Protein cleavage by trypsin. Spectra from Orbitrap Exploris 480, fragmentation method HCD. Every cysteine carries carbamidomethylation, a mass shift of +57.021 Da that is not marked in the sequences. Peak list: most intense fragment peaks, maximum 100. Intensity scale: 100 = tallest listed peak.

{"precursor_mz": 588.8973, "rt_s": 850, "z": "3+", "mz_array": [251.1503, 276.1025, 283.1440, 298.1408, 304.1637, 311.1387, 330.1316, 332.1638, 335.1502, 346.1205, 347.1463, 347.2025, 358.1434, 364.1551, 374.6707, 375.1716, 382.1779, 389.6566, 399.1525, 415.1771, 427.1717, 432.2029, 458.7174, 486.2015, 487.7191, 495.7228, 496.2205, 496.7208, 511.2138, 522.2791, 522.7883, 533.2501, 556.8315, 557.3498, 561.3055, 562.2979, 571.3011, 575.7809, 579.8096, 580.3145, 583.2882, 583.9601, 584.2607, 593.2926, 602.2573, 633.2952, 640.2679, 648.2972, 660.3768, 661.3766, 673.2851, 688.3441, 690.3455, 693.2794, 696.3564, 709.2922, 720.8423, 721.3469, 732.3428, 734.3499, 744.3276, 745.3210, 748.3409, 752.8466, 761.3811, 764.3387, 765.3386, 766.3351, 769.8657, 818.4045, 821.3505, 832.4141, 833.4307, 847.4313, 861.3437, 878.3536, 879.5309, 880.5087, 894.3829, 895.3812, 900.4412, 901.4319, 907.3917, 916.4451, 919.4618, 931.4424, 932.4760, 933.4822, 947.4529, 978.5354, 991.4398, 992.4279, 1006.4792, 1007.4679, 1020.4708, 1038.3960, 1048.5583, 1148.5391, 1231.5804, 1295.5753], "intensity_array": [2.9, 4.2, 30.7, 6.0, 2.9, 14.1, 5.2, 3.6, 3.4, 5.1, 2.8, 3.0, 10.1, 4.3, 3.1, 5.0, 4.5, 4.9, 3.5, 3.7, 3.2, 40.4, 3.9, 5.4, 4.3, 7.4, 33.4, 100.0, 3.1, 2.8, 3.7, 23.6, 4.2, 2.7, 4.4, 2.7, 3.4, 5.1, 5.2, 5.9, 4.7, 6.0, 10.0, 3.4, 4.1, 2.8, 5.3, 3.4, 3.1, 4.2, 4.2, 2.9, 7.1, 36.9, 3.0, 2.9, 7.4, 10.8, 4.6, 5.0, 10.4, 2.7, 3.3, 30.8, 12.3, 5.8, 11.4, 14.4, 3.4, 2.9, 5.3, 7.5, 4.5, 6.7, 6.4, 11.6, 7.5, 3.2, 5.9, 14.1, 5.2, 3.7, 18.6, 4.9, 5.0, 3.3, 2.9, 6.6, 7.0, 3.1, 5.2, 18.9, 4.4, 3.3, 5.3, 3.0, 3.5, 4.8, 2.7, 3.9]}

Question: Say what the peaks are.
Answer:
* 335.1502 = y2 +CR
* 432.2029 = y3 +P
* 533.2501 = y4 +T
* 693.2794 = y5 +C
* 347.1463 = y5++
* 821.3505 = y6 +Q
* 878.3536 = y7 +G
* 1038.3960 = y8 +C
* 311.1387 = b2 +FY
* 382.1779 = b3 +A
* 511.2138 = b4 +E
* 640.2679 = b5 +E
* 415.1771 = y3-NH3
* 861.3437 = y7-NH3
* 709.2922 = b6-H2O
* 283.1440 = a2
* 330.1316 = internal-AEE
* 346.1205 = internal-CGQ

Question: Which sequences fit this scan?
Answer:
1. FYAEESCGQCTPCR | 0.99